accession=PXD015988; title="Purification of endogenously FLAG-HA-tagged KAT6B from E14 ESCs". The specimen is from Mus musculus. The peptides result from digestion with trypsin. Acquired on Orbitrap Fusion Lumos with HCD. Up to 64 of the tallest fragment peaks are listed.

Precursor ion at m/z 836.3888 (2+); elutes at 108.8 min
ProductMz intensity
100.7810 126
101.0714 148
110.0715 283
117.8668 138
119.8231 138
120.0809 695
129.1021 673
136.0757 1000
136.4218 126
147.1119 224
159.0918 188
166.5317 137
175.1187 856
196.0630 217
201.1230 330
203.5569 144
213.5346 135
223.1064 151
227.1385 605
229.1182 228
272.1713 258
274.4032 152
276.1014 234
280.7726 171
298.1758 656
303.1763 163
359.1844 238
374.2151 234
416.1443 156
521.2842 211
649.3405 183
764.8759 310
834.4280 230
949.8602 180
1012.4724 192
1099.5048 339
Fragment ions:
101.0714 → Imm-Q
120.0809 → Imm-F
175.1187 → y1
227.1385 → b2
298.1758 → b3
303.1763 → y2
374.2151 → y3
521.2842 → y4
649.3405 → y5
1012.4724 → y8
1099.5048 → y9
Interpretation: (ac)-ALAM(ox)QSSEFQFAQR
Confidence in the match: 99%
Formula: C72H110N20O24S | Calculated monoisotopic mass: 1670.7723 Da | Error: -5.5 ppm | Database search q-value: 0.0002 | Stretches of unproven order: A1-L2, M4-Q5, S7-F9